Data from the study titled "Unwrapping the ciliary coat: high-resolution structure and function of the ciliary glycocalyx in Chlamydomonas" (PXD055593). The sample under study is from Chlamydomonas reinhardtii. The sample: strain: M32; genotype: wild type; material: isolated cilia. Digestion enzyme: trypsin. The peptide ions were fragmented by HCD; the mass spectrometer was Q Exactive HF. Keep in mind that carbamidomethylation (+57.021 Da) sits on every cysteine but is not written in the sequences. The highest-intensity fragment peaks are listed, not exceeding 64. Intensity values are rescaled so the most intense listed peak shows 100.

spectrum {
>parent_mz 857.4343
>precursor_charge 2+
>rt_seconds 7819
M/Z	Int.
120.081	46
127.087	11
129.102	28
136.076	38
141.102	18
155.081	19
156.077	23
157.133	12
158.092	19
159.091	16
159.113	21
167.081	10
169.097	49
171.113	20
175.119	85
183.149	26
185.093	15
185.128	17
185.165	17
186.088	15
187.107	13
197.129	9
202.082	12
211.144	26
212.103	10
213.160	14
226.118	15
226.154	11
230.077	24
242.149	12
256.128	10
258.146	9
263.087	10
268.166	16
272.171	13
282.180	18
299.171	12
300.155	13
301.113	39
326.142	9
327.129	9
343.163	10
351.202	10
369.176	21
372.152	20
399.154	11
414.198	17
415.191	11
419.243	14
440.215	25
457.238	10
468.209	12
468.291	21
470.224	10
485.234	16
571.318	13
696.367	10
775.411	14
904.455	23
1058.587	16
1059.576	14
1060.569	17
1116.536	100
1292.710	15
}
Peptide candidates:
#1 LADNAIPDEGVAELMR (confidence 99%)
Precursor error: +8.0 ppm
Explained intensity: 37%
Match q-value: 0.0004
Observed mass: 1712.854 Da
Annotated peaks: y1 at 175.119, y3 at 419.243, y7 at 775.411, y8 at 904.455, y10 at 1116.536, b2 at 185.128, b3 at 300.155, b4 at 414.198, b5 at 485.234, y1-17 at 158.092, b5-17 at 468.209, a2 at 157.133, a5 at 457.238, internal AIP at 282.180, internal NAI at 299.171, internal ADN at 301.113, internal ADNA at 372.152, internal PDEG at 399.154